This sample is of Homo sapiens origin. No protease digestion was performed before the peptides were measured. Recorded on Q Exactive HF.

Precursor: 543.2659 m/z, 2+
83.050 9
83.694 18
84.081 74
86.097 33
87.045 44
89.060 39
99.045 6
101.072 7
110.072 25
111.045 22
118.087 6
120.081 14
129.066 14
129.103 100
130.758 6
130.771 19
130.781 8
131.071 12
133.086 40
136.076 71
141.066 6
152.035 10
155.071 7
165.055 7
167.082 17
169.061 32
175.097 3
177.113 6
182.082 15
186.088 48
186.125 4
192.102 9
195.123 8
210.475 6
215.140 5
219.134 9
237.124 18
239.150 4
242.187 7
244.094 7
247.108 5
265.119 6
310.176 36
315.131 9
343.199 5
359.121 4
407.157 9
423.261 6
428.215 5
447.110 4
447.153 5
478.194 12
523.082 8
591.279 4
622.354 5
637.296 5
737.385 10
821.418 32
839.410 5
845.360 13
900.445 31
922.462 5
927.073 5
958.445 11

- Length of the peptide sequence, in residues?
  9 residues in total.

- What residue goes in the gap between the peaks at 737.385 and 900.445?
  Gap of 163.060 observed, consistent with residue mass 163.063 for tyrosine (Y).

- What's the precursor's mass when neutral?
  Multiplying (m/z − 1.00728) by 2 gives a neutral mass of 1084.517 Da.

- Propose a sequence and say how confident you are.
  GQYDQALKY
Confidence in the match: secure

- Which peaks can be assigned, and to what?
  m/z 84.081: Imm-K-NH3
m/z 86.097: Imm-L/I
m/z 101.072: Imm-Q
m/z 136.076: Imm-Y
m/z 169.061: b2-NH3
m/z 182.082: y1
m/z 186.088: b2
m/z 310.176: y2
m/z 315.131: int(DQA)
m/z 407.157: int(QYD)
m/z 423.261: y3
m/z 428.215: int(DQAL)
m/z 447.153: b4-NH3
m/z 478.194: int(YDQA)
m/z 622.354: y5
m/z 737.385: y6
m/z 900.445: y7

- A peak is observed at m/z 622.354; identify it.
  The peak at m/z 622.354 is assigned to y5, which represents the last 5 residues (QALKY), charge 1+.